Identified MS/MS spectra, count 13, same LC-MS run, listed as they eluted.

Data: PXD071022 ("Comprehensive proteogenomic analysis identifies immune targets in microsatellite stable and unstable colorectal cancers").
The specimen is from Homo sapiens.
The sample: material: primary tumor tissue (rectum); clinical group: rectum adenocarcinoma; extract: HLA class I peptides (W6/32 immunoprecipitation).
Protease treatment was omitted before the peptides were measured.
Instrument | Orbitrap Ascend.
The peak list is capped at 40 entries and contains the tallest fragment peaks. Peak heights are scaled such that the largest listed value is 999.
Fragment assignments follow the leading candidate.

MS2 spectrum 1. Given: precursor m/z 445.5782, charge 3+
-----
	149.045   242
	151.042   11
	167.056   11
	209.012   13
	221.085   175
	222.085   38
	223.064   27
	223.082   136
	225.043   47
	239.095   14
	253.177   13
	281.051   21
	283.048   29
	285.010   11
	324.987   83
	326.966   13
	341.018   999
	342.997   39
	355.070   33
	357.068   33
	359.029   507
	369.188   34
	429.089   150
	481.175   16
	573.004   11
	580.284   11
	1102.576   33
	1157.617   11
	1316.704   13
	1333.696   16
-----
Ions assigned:
b3	369.188
b5	580.284
b10	1102.576
Likeliest peptide: RPDPNTGKVHTL, highly likely
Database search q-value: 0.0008

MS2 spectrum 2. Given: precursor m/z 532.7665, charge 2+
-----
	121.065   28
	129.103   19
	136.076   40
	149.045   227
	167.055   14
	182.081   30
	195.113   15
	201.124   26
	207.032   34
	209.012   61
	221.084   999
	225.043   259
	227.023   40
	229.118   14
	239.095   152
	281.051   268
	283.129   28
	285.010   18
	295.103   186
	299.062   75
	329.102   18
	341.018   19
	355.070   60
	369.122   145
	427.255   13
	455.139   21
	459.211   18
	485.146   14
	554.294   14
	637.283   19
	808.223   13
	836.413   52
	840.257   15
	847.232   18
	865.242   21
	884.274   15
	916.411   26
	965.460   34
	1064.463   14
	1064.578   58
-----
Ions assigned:
y1	182.081
y2	283.129
y5	637.283
y7	836.413
y8	965.460
b2	229.118
a2	201.124
imm(Y)	136.076
Likeliest peptide: VEKAPQETY, highly likely
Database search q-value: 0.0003

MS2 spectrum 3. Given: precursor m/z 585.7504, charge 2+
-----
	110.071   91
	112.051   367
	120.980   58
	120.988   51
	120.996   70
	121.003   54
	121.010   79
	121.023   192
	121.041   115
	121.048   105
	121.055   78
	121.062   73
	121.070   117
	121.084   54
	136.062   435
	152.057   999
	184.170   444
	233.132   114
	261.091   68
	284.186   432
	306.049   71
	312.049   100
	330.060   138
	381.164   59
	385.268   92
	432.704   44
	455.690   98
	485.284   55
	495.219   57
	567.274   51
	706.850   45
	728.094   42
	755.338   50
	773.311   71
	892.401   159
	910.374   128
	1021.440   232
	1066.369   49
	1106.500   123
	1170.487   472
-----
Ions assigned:
y6	773.311
y7	910.374
y7²⁺	455.690
b6	755.338
b7	892.401
b8	1021.440
y2-H2O	261.091
a2	233.132
p	1170.487
imm(H)	110.071
Likeliest peptide: M[Oxidation]IHEVEHEM, almost certain
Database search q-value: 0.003

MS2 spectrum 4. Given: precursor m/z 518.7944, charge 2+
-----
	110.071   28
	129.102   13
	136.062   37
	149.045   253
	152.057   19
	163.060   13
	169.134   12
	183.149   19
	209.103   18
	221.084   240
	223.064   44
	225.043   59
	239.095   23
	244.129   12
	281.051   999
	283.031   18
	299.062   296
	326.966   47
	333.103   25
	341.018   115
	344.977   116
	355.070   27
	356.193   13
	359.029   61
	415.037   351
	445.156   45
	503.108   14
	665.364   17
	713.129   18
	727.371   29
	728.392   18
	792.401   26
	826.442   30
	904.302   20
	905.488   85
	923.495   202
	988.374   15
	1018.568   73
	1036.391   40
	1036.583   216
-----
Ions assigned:
y3	356.193
y6	727.371
y7	826.442
y8	923.495
b8	905.488
a2	183.149
p	1036.583
imm(H)	110.071
Likeliest peptide: LPVKQDHSL, highly likely
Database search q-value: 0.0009

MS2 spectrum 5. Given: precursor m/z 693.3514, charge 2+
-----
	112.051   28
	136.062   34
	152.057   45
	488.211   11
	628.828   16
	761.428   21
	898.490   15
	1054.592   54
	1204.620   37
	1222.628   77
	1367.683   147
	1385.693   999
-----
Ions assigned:
y6	761.428
y7	898.490
y8	1054.592
y10²⁺	628.828
b4	488.211
b10	1204.620
p	1385.693
Likeliest peptide: ESDRHPNVLRY, highly likely
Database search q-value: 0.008

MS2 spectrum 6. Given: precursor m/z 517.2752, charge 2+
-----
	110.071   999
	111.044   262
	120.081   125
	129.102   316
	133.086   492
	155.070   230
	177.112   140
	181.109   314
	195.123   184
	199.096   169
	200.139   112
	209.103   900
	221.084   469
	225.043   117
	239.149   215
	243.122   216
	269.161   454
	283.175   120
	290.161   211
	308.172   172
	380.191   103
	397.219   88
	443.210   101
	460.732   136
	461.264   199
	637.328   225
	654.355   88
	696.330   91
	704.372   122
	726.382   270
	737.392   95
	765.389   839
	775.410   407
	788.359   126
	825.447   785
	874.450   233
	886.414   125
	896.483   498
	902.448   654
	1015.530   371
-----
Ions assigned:
y2	269.161
y3	397.219
y6	726.382
y7	825.447
y8	896.483
b2	209.103
b3	308.172
b6	637.328
b7	765.389
b8	902.448
y3-NH3	380.191
b3-H2O	290.161
b8-NH3²⁺	443.210
a2	181.109
a7	737.392
a8	874.450
imm(H)	110.071
Likeliest peptide: HAVSLEQHL, almost certain
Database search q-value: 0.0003

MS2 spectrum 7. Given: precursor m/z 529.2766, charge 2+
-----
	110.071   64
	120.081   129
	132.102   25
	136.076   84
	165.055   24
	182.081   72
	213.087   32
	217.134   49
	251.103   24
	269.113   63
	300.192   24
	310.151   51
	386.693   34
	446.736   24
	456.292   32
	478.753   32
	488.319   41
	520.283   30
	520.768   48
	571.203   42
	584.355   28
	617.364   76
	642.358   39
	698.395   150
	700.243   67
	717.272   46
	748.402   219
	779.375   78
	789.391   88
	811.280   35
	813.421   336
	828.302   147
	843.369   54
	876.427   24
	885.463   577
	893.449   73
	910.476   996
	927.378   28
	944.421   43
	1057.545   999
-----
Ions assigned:
y1	132.102
y3	300.192
y4	456.292
y5	584.355
y6	698.395
y7	813.421
y8	910.476
y8-NH3	893.449
y8-H2O²⁺	446.736
a2	217.134
p	1057.545
imm(F)	120.081
Likeliest peptide: FPDNQRPAL, almost certain
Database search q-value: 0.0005

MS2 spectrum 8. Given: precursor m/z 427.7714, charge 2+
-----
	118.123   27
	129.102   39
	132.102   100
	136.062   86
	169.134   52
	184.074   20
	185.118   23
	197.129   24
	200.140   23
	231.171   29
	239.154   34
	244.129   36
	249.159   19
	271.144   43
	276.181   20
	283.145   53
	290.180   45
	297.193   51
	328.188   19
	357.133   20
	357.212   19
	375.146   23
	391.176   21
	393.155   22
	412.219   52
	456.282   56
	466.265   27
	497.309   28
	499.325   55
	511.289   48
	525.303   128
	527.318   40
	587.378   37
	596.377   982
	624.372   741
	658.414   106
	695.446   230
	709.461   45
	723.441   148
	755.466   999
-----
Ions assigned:
y1	132.102
y2	231.171
y5	587.378
y6	658.414
y7	755.466
b2	197.129
b5	511.289
b6	624.372
b7	723.441
a2	169.134
a6	596.377
a7	695.446
int(AK)	200.140
int(KD)	244.129
int(PAK)	297.193
int(DLV)	328.188
int(KDL)	357.212
int(PAKD)	412.219
int(KDLV)	456.282
int(PAKDL)	525.303
Likeliest peptide: VPAKDLVL, almost certain
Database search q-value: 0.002

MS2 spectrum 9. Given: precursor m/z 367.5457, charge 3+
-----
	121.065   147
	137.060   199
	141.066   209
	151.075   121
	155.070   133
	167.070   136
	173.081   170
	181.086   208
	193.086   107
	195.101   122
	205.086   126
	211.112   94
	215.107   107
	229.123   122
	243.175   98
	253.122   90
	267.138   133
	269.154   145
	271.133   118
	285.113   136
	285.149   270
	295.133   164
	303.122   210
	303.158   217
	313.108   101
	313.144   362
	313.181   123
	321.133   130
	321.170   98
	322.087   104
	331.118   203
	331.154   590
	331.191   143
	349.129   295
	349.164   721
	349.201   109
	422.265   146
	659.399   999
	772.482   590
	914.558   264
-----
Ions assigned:
y5	659.399
y6	772.482
y7²⁺	422.265
y8	914.558
Likeliest peptide: GEAALGKRLW, highly likely
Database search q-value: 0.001

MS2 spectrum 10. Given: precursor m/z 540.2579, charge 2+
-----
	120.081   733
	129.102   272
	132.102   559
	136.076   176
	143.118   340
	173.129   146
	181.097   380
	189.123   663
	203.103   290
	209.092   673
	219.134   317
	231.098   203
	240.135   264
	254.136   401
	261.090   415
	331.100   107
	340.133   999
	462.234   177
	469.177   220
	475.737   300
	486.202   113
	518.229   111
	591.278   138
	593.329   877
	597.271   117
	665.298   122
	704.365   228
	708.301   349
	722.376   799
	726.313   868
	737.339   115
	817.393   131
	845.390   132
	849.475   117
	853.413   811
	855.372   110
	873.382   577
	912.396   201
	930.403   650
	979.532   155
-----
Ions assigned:
y1	132.102
y2	189.123
y5	593.329
y6	722.376
y7	853.413
y8²⁺	475.737
y6-H2O	704.365
b2-H2O	209.092
b3-H2O	340.133
b4-H2O	469.177
b5-H2O	597.271
b6-H2O	726.313
b7-H2O	873.382
b8-H2O	930.403
int(ME)	261.090
int(KEFG)	462.234
int(MEKE)	518.229
imm(F)	120.081
Likeliest peptide: EPMEKEFGL, almost certain
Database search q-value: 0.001

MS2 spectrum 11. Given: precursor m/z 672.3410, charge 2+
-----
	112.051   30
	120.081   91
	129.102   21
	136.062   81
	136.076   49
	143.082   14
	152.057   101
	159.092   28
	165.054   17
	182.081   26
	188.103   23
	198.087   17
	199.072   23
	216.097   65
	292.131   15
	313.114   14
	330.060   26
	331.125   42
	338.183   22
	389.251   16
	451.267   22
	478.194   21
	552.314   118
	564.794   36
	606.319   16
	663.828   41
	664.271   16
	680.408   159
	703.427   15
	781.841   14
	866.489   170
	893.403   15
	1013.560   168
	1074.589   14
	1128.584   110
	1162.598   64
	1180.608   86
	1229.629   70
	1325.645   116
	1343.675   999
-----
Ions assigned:
y1	182.081
y2	338.183
y3	451.267
y4	552.314
y5	680.408
y6	866.489
y7	1013.560
y8	1128.584
y8²⁺	564.794
y9	1229.629
b2	216.097
b3	331.125
b4	478.194
b5	664.271
b9	1162.598
y9-H2O²⁺	606.319
b2-H2O	198.087
b2-NH3	199.072
b3-H2O	313.114
a2	188.103
p-NH3²⁺	663.828
p	1343.675
imm(F)	120.081
imm(Y)	136.076
imm(W)	159.092
Likeliest peptide: NTDFWKTLRY, almost certain
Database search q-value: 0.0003

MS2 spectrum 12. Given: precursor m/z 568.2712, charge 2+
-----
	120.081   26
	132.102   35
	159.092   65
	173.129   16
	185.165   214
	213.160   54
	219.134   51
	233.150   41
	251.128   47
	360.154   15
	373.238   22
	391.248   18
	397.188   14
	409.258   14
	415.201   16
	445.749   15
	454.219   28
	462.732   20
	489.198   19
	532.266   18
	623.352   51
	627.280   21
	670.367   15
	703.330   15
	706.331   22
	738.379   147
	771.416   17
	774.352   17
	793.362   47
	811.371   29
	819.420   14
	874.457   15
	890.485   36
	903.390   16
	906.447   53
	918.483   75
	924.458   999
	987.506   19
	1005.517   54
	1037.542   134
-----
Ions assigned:
y1	132.102
y2	233.150
b4	415.201
b6	627.280
b7	774.352
b8	903.390
y6-H2O	703.330
b4-H2O	397.188
imm(F)	120.081
Likeliest peptide: MPSVPDFETL, highly likely
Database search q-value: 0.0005
Likely also present: VLWDRTFSL (2+), giving b2 213.160, y2 219.134, y5 623.352, b5 670.367, y6 738.379, b6 771.416, b7 918.483, y7 924.458, b8 1005.517, y8 1037.542

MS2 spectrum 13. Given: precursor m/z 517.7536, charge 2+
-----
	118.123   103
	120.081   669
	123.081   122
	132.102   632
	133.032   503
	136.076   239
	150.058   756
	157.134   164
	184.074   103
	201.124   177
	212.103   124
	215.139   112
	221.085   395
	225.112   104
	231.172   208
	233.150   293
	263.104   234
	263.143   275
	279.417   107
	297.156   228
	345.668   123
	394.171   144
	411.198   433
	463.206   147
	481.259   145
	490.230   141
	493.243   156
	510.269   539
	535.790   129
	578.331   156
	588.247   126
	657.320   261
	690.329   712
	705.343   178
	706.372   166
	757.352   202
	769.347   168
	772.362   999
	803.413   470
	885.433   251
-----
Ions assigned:
y1	150.058
y2	263.143
b2	212.103
b4	411.198
b5	510.269
b7	772.362
b4-NH3	394.171
b5-NH3	493.243
int(PAQ)	297.156
int(QVFD)	490.230
imm(F)	120.081
Likeliest peptide: NPAQVFDLM, almost certain
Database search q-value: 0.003